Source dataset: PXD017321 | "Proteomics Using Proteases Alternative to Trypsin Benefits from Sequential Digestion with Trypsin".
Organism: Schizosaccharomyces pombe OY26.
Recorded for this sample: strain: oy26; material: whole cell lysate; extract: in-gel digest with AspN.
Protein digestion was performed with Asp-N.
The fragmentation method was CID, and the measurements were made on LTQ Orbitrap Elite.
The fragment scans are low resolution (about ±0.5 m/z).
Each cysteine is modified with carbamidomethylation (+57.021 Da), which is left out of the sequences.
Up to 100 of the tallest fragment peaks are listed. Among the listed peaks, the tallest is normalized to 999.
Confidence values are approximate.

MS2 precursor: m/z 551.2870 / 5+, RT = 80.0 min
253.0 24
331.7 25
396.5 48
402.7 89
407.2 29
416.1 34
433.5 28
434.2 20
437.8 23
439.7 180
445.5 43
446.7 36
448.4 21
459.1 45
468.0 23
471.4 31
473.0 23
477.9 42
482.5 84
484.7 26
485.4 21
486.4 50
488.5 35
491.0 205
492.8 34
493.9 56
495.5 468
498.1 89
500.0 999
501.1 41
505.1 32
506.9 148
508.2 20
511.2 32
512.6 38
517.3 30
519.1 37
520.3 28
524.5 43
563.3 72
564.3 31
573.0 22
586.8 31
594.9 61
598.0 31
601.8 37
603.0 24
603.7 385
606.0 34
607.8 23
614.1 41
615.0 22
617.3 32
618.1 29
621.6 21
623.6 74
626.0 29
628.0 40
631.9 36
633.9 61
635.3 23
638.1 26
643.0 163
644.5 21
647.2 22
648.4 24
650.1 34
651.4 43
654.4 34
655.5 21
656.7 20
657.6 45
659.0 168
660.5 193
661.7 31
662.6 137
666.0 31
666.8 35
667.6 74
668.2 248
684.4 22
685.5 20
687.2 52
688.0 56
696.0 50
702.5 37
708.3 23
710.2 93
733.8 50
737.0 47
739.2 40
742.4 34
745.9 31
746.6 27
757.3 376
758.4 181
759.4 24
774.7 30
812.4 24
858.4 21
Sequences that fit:
1. DHYIIDPHTAVGVETGLRCLEKTK - 0.99
Intensity explained: 23%
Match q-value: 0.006
What each peak is:
603.7,y_10++
659.0,b_18+++ or y_11-H2O++
660.5,b_12++
668.2,y_11++
710.2,b_13++
757.3,b_6
758.4,b_6 13C